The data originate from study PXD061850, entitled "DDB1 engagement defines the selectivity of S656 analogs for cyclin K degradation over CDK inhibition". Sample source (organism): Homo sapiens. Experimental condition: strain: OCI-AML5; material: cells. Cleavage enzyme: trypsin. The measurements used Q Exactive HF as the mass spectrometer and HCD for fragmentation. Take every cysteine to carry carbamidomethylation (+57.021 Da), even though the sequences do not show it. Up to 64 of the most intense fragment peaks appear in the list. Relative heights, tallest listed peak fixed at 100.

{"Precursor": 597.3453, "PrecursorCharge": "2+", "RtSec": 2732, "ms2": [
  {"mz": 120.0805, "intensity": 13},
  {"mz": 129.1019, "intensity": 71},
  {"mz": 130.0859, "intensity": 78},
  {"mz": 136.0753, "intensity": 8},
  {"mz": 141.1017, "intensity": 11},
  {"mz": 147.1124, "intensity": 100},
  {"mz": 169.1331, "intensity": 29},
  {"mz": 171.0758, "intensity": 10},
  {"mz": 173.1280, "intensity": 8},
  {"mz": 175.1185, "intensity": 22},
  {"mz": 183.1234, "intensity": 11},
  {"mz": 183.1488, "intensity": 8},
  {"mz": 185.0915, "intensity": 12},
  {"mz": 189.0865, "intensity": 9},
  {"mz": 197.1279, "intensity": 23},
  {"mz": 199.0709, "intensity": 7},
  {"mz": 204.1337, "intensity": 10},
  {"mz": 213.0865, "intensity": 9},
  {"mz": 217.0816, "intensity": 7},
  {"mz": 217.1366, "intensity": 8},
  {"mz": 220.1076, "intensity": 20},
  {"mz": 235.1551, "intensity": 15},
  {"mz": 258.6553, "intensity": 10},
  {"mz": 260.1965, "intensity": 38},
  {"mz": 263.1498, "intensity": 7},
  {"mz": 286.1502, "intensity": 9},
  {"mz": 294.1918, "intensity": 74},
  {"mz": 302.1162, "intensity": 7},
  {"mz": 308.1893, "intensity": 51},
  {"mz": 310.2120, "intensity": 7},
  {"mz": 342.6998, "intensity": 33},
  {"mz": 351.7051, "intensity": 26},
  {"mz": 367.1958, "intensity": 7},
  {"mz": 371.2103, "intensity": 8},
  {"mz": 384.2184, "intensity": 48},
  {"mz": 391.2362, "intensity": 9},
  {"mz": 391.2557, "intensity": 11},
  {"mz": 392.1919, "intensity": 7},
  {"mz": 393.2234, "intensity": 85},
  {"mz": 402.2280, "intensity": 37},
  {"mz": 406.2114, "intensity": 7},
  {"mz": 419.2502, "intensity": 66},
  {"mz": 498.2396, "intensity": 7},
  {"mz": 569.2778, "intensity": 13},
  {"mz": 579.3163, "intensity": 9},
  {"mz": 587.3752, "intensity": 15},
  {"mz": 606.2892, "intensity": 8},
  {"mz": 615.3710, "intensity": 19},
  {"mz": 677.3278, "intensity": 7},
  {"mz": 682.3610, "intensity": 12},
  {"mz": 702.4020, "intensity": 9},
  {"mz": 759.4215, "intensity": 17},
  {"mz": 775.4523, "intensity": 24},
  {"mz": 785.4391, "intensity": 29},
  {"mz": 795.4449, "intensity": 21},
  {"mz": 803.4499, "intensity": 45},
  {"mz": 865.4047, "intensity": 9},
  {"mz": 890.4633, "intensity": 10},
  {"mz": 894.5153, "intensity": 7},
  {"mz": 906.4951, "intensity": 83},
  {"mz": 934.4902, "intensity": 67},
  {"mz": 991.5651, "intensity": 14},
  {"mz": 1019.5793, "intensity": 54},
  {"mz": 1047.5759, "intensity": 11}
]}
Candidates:
1) (+26)-RVHPVSTMIK: likely
Neutral mass: 1192.676 Da
Peak assignments: y1 (147.1124), b7-H2O²⁺ (393.2234), a8 (906.4951), y1-NH3 (130.0859), y1-H2O (129.1019), b8 (934.4902), b3 (419.2502), a9 (1019.5793), b5²⁺ (308.1893), b7 (803.4499), y2 (260.1965), b7²⁺ (402.2280), b6-H2O²⁺ (342.6998), b7-H2O (785.4391), PV-CO internal (169.1331), b6²⁺ (351.7051), a7 (775.4523), PV internal (197.1279), b5 (615.3710), a5 (587.3752), a3 (391.2557), b9 (1047.5759), b1 (183.1234), ST-H2O internal (171.0758), y3 (391.2362), ST internal (189.0865), y5 (579.3163), b6 (702.4020)